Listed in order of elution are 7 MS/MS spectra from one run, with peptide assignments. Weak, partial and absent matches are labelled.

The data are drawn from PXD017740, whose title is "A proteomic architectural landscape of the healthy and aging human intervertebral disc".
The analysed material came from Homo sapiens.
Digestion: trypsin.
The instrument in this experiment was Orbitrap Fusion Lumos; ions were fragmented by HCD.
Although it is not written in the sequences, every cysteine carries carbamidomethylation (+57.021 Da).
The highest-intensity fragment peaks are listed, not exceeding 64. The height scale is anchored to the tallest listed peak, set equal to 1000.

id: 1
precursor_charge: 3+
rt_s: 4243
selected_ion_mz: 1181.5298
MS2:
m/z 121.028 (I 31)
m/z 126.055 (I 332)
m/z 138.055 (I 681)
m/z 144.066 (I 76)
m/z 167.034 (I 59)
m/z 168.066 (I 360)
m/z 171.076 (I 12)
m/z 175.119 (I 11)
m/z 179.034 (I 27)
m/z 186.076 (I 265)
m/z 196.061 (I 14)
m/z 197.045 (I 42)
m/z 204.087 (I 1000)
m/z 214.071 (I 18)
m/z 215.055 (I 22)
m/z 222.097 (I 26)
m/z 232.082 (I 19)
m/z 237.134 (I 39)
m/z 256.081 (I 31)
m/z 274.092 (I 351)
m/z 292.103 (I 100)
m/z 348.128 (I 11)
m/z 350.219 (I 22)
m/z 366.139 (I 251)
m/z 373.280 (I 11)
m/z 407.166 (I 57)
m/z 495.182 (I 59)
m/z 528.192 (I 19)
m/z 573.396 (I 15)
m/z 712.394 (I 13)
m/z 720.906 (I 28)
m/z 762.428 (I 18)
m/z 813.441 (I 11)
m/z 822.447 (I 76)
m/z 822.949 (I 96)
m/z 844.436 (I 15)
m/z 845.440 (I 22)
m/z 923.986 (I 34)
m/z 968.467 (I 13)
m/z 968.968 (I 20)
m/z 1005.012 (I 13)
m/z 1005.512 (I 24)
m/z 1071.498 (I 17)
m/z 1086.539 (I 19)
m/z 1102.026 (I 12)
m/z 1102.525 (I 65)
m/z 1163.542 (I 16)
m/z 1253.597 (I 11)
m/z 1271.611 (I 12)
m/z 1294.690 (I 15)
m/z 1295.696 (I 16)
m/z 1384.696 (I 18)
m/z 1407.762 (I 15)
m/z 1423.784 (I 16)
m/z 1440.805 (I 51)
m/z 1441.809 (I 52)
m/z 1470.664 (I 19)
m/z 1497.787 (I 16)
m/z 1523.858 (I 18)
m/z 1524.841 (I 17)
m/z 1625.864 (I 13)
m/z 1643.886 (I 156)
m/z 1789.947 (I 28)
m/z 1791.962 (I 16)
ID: VHIN[+2100.7615]TTSDSILLK isolated at M+1
Confidence: fairly confident
Mods: an N-glycan of composition HexNAc5Hex4Fuc1NeuAc1 on N4; Chemical formula: C144H241N23O78; Theoretical neutral mass: 3540.5599 Da; Organism: Homo sapiens; Precursor neutral mass: 3541.568 Da (M+1 peak); Order not fixed by the main ion series: V1-H2, N4-D8, S9-I10
Peaks accounted for: [(373.280, "y3"), (573.396, "y5"), (237.134, "b2"), (350.219, "b3"), (1294.690, "b12"), (138.055, "oxonium HexNAc fragment"), (144.066, "oxonium HexNAc fragment"), (168.066, "oxonium HexNAc-2H2O"), (186.076, "oxonium HexNAc-H2O"), (204.087, "oxonium HexNAc"), (274.092, "oxonium NeuAc-H2O"), (292.103, "oxonium NeuAc"), (366.139, "oxonium HexHexNAc"), (528.192, "oxonium Hex2HexNAc"), (720.906, "Y0^2+"), (822.447, "Y1^2+"), (923.986, "Y2^2+"), (1005.012, "Y3^2+"), (1440.805, "Y0"), (1643.886, "Y1"), (1789.947, "Y1+Fuc"), (822.949, "Y1^2+ iso1"), (1005.512, "Y3^2+ iso1"), (1295.696, "b12 iso1"), (1441.809, "Y0 iso1")]

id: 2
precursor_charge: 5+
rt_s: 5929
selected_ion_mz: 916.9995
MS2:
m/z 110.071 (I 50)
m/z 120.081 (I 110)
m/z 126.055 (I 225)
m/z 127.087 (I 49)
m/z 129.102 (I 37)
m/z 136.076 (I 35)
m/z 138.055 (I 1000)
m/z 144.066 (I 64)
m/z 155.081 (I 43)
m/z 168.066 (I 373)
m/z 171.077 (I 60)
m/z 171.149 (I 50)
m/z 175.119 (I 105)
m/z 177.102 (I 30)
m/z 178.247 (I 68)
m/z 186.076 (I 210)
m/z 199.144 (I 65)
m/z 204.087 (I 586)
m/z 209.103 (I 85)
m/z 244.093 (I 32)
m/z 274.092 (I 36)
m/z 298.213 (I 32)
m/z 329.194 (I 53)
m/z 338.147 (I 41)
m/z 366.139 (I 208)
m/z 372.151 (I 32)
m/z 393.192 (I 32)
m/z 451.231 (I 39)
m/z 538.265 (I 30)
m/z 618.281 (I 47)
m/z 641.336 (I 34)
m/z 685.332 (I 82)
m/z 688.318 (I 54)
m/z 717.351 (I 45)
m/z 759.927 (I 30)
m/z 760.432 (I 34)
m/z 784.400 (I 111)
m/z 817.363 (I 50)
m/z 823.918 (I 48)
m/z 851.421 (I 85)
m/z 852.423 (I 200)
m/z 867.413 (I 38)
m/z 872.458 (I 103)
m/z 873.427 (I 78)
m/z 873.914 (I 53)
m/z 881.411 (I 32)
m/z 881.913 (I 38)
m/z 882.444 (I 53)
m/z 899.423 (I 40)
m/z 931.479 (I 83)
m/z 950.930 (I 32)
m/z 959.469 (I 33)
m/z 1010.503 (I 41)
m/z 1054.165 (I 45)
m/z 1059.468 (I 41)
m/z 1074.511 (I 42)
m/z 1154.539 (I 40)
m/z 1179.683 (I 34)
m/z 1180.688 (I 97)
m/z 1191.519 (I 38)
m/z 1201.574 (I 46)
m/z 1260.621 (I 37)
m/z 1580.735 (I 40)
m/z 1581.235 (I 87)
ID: unknown
Precursor neutral mass: 4579.961 Da

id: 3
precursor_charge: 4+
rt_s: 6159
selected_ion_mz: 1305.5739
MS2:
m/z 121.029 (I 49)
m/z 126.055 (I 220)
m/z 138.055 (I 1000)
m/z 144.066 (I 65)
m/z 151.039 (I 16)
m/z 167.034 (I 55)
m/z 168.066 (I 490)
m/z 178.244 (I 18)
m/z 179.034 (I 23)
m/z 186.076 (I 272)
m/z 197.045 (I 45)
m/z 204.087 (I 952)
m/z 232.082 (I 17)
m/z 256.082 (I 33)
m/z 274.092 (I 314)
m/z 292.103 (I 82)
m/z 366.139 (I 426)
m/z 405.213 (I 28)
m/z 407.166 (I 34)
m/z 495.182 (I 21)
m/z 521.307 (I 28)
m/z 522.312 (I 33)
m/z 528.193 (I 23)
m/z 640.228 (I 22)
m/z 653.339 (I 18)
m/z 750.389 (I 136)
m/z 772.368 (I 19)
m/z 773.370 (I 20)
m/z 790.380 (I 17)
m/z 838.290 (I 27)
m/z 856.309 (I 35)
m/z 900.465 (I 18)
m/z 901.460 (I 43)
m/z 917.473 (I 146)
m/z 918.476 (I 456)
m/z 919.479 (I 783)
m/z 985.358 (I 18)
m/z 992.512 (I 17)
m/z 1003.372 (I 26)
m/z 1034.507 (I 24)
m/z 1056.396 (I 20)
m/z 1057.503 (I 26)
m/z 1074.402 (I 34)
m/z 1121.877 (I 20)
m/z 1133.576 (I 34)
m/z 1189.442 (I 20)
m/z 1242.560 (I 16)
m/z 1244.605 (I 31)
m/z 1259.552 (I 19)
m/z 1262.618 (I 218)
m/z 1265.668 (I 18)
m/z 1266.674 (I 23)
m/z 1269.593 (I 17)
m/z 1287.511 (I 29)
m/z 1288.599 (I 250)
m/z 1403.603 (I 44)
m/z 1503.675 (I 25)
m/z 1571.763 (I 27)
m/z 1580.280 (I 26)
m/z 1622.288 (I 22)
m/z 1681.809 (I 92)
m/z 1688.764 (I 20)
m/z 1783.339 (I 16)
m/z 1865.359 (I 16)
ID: YIQVVYLHNNNISVVGSSDFCPPGHNTK, glycosylated (about 2060 Da of glycan, composition uncertain)
Confidence: fairly confident
Precursor neutral mass: 5218.266 Da
Peaks accounted for: [(653.339, "y6"), (750.389, "y7"), (1057.503, "y9"), (1259.552, "y11"), (1403.603, "y13"), (1688.764, "y16"), (405.213, "b3"), (138.055, "oxonium HexNAc fragment"), (144.066, "oxonium HexNAc fragment"), (168.066, "oxonium HexNAc-2H2O"), (186.076, "oxonium HexNAc-H2O"), (204.087, "oxonium HexNAc"), (274.092, "oxonium NeuAc-H2O"), (292.103, "oxonium NeuAc"), (366.139, "oxonium HexHexNAc"), (528.193, "oxonium Hex2HexNAc"), (1580.280, "Y0^2+"), (1681.809, "Y1^2+"), (1783.339, "Y2^2+")]

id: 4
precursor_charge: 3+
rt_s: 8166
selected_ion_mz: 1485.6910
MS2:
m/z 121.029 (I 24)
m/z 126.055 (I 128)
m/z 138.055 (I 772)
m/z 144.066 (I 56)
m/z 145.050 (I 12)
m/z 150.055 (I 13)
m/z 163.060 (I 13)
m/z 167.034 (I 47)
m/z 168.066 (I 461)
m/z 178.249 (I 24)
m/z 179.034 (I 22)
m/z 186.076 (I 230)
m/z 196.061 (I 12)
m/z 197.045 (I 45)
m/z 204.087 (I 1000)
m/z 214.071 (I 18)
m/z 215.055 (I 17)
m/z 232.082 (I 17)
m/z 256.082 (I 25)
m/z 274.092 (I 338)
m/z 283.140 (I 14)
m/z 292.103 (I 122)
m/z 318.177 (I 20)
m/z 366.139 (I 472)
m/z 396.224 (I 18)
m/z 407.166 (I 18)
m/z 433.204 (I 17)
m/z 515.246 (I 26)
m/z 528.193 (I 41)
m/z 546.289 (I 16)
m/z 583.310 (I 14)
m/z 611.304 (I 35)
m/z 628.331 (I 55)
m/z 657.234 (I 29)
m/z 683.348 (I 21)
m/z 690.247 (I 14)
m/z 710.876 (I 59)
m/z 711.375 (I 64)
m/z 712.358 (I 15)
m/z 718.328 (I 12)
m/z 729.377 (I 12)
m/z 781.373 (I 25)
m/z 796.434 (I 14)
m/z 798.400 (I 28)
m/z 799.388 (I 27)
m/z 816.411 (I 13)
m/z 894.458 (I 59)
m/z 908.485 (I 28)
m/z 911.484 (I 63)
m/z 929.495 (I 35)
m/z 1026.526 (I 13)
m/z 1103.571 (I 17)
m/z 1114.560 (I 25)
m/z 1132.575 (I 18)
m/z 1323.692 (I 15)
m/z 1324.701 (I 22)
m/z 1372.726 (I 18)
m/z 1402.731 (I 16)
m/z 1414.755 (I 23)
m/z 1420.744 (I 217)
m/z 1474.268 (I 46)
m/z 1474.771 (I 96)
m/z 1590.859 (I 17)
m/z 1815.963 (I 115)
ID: IADTN[+1710.5977]ITSIPQGLPPSLTELHLDGNK
Confidence: fairly confident
Mods: an N-glycan of composition HexNAc3Hex5NeuAc1 on N5; Chemical formula: C185H304N36O89; Theoretical neutral mass: 4454.0369 Da; Organism: Homo sapiens; Precursor neutral mass: 4454.051 Da; Order not fixed by the main ion series: I1-N5, P10-Q11, G12-L13, P15-E19, G24-K26
Peaks accounted for: [(318.177, "y3"), (433.204, "y4"), (546.289, "y5"), (683.348, "y6"), (796.434, "y7"), (1323.692, "y12"), (1420.744, "y13"), (710.876, "y13^2+"), (1590.859, "y15"), (1815.963, "y17"), (908.485, "y17^2+"), (515.246, "b5"), (628.331, "b6"), (729.377, "b7"), (816.411, "b8"), (929.495, "b9"), (1324.701, "b13"), (1402.731, "y13-H2O"), (611.304, "b6-NH3"), (712.358, "b7-NH3"), (798.400, "b8-H2O"), (799.388, "b8-NH3"), (911.484, "b9-H2O"), (138.055, "oxonium HexNAc fragment"), (144.066, "oxonium HexNAc fragment"), (168.066, "oxonium HexNAc-2H2O"), (186.076, "oxonium HexNAc-H2O"), (204.087, "oxonium HexNAc"), (274.092, "oxonium NeuAc-H2O"), (292.103, "oxonium NeuAc"), (366.139, "oxonium HexHexNAc"), (528.193, "oxonium Hex2HexNAc"), (657.234, "oxonium HexHexNAcNeuAc"), (1372.726, "Y0^2+"), (1474.268, "Y1^2+"), (283.140, "int. PQG"), (396.224, "int. IPQG"), (711.375, "y13^2+ iso1"), (1474.771, "Y1^2+ iso1")]

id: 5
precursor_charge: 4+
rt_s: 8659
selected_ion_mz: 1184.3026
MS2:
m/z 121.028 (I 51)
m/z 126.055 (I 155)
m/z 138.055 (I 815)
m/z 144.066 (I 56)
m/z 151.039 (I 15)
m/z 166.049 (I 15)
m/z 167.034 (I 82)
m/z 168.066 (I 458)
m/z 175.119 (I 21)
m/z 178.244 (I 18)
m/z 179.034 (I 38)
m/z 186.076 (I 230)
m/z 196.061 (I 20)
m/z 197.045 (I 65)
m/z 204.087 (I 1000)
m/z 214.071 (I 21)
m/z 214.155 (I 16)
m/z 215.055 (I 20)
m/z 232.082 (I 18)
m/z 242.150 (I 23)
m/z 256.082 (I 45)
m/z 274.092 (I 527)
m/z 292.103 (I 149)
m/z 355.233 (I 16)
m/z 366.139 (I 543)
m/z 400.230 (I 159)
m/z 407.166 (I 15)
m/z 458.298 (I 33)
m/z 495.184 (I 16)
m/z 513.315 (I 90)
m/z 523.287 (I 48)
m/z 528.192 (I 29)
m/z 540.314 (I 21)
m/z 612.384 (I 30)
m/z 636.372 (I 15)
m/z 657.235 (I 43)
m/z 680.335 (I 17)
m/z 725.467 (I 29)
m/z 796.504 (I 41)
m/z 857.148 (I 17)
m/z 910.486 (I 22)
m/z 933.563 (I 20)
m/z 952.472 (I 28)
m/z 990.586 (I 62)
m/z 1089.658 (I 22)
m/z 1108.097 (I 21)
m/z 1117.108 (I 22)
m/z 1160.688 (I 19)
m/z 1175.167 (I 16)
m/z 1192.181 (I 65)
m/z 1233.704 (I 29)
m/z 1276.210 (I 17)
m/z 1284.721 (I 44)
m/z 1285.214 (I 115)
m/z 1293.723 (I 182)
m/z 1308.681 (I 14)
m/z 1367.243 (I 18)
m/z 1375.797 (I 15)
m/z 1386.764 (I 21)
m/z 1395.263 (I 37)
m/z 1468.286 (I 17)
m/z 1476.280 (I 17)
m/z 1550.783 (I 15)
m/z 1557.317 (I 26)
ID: QLINALQINNTAVGHALVLPAGR, glycosylated (about 2351 Da of glycan, composition uncertain)
Confidence: fairly confident
Precursor neutral mass: 4733.181 Da
Peaks accounted for: [(175.119, "y1"), (400.230, "y4"), (513.315, "y5"), (612.384, "y6"), (725.467, "y7"), (796.504, "y8"), (933.563, "y9"), (990.586, "y10"), (1089.658, "y11"), (1160.688, "y12"), (242.150, "b2"), (355.233, "b3"), (540.314, "b5"), (523.287, "b5-NH3"), (636.372, "b6-NH3"), (214.155, "a2"), (138.055, "oxonium HexNAc fragment"), (144.066, "oxonium HexNAc fragment"), (168.066, "oxonium HexNAc-2H2O"), (186.076, "oxonium HexNAc-H2O"), (204.087, "oxonium HexNAc"), (366.139, "oxonium HexHexNAc"), (528.192, "oxonium Hex2HexNAc"), (1192.181, "Y0^2+"), (1293.723, "Y1^2+"), (1395.263, "Y2^2+"), (1476.280, "Y3^2+"), (1557.317, "Y4^2+")]

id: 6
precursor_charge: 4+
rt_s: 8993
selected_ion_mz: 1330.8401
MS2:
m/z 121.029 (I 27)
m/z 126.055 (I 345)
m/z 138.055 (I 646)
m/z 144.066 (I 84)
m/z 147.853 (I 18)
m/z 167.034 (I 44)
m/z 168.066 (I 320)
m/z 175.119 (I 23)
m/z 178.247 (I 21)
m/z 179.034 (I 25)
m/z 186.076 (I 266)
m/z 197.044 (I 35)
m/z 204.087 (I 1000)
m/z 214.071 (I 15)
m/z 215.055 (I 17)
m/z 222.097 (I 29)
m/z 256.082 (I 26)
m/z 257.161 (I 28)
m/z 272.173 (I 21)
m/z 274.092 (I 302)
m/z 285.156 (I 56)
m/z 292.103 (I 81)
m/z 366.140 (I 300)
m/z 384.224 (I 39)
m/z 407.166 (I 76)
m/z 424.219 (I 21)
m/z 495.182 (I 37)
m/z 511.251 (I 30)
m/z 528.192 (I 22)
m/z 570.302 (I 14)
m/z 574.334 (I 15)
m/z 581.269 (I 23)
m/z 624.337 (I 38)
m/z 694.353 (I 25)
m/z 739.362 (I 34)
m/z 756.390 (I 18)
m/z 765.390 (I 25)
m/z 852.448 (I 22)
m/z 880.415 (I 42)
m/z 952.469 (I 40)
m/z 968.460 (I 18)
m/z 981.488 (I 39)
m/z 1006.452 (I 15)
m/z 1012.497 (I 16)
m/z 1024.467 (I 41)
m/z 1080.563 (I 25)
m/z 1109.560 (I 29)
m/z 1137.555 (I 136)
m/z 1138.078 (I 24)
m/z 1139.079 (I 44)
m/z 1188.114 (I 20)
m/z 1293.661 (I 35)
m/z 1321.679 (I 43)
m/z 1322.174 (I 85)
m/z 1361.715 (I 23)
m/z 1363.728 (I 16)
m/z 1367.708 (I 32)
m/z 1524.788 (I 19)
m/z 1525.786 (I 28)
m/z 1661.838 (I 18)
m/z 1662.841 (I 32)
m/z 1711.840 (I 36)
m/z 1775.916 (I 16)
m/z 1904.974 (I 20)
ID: not identified
Precursor neutral mass: 5319.331 Da

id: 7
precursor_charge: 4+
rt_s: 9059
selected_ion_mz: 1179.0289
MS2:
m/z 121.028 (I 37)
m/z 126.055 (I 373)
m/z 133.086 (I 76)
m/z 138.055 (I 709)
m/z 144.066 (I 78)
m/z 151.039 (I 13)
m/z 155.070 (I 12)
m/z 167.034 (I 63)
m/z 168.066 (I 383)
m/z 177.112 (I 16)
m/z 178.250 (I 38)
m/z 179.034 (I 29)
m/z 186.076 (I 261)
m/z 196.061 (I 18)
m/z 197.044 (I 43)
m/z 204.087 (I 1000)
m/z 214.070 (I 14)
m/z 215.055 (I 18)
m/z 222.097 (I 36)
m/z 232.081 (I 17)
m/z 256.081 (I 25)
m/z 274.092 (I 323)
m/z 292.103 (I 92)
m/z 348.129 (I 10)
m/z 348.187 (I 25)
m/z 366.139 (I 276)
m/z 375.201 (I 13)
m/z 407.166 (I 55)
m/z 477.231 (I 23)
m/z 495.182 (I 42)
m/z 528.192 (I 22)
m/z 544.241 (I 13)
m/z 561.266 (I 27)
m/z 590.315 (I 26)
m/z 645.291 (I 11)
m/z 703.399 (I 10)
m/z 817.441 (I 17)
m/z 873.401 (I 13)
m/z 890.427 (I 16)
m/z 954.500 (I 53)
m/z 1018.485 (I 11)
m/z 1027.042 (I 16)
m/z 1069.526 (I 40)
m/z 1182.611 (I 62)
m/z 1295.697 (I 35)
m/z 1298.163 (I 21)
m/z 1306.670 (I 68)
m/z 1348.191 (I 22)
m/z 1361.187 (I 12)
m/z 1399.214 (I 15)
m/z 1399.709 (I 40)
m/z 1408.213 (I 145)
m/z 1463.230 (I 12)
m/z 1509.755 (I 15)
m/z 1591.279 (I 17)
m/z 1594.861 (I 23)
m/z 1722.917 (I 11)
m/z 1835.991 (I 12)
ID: AFENVTDLQWLILDHNLLENSK, glycosylated (about 2101 Da of glycan, composition uncertain)
Confidence: fairly confident
Precursor neutral mass: 4712.086 Da
Peaks accounted for: [(348.187, "y3"), (477.231, "y4"), (590.315, "y5"), (703.399, "y6"), (817.441, "y7"), (954.500, "y8"), (1069.526, "y9"), (1182.611, "y10"), (1295.697, "y11"), (1594.861, "y13"), (1722.917, "y14"), (1835.991, "y15"), (561.266, "b5"), (890.427, "b8"), (1018.485, "b9"), (544.241, "b5-NH3"), (645.291, "b6-NH3"), (873.401, "b8-NH3"), (138.055, "oxonium HexNAc fragment"), (144.066, "oxonium HexNAc fragment"), (168.066, "oxonium HexNAc-2H2O"), (186.076, "oxonium HexNAc-H2O"), (204.087, "oxonium HexNAc"), (274.092, "oxonium NeuAc-H2O"), (292.103, "oxonium NeuAc"), (366.139, "oxonium HexHexNAc"), (528.192, "oxonium Hex2HexNAc"), (1306.670, "Y0^2+"), (1408.213, "Y1^2+"), (1509.755, "Y2^2+")]